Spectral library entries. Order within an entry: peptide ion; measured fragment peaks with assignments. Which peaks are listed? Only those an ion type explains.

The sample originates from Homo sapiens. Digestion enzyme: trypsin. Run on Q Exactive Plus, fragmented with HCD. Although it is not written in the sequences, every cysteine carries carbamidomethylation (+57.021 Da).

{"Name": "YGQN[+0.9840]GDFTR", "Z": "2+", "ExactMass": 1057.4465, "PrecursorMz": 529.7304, "mz": [120.08, 136.08, 175.12, 186.09, 193.10, 221.09, 276.17, 349.15, 410.68, 423.24, 538.27, 595.28, 710.31, 821.34, 838.36, 878.37, 895.39], "rel": [6, 100, 24, 5, 9, 13, 8, 5, 19, 18, 5, 25, 58, 8, 12, 10, 42], "assignment": ["imm(F)", "imm(Y)", "y1", "internal GQ", "a2", "b2", "y2", "b3", "y7-H2O²⁺", "y3", "y4", "y5", "y6", "y7-NH3", "y7", "y8-NH3", "y8"]}
Confidence in the match: 0.99

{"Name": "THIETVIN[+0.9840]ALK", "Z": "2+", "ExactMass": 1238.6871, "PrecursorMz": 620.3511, "mz": [110.07, 129.10, 130.09, 147.11, 211.12, 239.11, 331.23, 352.20, 492.29, 569.83, 759.46, 888.50, 909.46, 980.51, 1001.59], "rel": [22, 74, 20, 40, 13, 100, 10, 26, 23, 27, 17, 45, 10, 11, 85], "assignment": ["imm(H)", "y1-H2O", "y1-NH3", "y1", "a2", "b2", "y3", "b3", "y9-H2O²⁺", "y10²⁺", "y7", "y8", "b8", "b9", "y9"]}
Confidence in the match: 0.95